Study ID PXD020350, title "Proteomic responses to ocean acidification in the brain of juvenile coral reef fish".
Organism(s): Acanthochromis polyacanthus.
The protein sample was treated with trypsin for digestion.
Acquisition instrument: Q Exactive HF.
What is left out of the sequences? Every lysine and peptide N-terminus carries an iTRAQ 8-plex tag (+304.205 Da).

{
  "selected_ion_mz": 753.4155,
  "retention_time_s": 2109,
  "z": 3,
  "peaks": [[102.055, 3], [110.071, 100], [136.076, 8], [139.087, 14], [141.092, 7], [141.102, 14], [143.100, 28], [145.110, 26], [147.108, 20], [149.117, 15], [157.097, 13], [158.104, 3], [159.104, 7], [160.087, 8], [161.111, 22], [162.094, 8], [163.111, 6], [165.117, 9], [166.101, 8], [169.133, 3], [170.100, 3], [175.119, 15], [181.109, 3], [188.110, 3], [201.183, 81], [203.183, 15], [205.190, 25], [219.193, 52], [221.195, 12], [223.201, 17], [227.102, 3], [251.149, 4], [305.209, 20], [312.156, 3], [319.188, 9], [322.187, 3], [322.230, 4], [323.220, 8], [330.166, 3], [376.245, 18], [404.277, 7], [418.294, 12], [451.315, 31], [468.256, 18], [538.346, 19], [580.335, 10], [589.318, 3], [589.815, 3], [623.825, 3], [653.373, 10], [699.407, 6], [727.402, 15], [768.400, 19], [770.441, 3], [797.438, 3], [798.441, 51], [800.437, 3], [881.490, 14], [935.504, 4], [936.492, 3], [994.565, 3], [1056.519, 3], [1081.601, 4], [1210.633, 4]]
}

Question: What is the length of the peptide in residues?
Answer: Residue count: 15.

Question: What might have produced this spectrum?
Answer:
1. AFGFAHLESLLDDSK [99%]

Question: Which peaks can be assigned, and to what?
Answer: imm E at 102.055; imm H at 110.071; intact tag at 305.209; int. LES-H2O at 312.156; int. AHL at 322.187; int. LES at 330.166; b(1)+ at 376.245; y(1)+ at 451.315; b(6)++ at 468.256; y(2)+ at 538.346; b(3)+ at 580.335; b(8)++ at 589.318; b(8)++ 13C at 589.815; b(9)-H2O++ at 623.825; y(3)+ at 653.373; a(4)+ at 699.407; b(4)+ at 727.402; y(4)+ at 768.400; a(5)+ at 770.441; b(5)+ at 798.441; y(5)+ at 881.490; b(6)+ at 935.504; y(6)+ at 994.565; y(7)+ at 1081.601; y(8)+ at 1210.633

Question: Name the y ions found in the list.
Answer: y1, y2, y3, y4, y5, y6, y7 and y8.

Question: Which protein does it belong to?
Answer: Ubiquitin thioesterase (A0A3Q1F6F5), residues 104 to 118; it is shared, with other genes numbering 1.